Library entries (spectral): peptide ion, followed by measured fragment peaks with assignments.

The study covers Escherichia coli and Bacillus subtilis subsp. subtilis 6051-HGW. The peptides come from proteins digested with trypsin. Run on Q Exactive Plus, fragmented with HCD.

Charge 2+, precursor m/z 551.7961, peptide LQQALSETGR
(84.045,8) "imm. E-H2O" | (84.081,7) | (86.097,100) "imm. L/I" | (95.717,4) | (96.671,4) | (96.775,16) | (101.072,16) "imm. Q" | (110.072,7) | (110.689,5) | (110.854,3) |
(131.118,44) | (136.077,4) | (142.331,4) | (175.118,13) "y1+" | (225.123,14) "b2-NH3+" | (231.062,14) | (240.098,5) | (241.131,7) | (242.150,54) "b2+" | (258.157,8) |
(260.198,4) | (302.099,8) | (311.136,4) | (333.191,7) "y3+" | (360.200,6) | (370.209,8) "b3+" | (373.133,4) | (422.222,21) "y8-H2O++" | (438.209,8) | (441.245,5) "b4+" |
(462.230,7) "y4+" | (473.244,7) | (486.251,16) "y9-H2O++" | (496.939,4) | (515.218,4) | (544.322,8) | (549.261,42) "y5+" | (604.248,5) | (618.310,6) | (630.700,4) |
(643.611,4) | (662.340,32) "y6+" | (729.401,14) | (730.388,6) | (733.385,45) "y7+" | (817.325,4) | (843.430,6) "y8-H2O+" | (844.413,9) "y8-NH3+" | (861.438,71) "y8+" | (972.467,5) "y9-NH3+"
Confidence: confident

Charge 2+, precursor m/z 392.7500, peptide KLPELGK
(56.646,4) | (57.071,4) | (70.066,7) "imm. P" | (74.169,4) | (84.081,56) "imm. K-NH3" | (86.097,7) "imm. L/I" | (94.001,4) | (96.777,22) | (129.102,100) "y1-H2O+" | (130.087,5) "y1-NH3+" |
(135.041,4) | (149.024,23) | (158.830,4) | (160.229,4) | (164.940,4) | (167.034,9) | (193.977,4) | (197.165,10) | (204.134,4) "y2+" | (224.179,4) "b2-H2O+" |
(227.104,5) | (272.160,6) "y5++" | (317.218,8) "y3+" | (343.419,4) | (436.642,4) | (484.886,5) | (543.313,31) "y5+" | (660.670,5) | (717.116,5) | (794.945,5)
Confidence: probable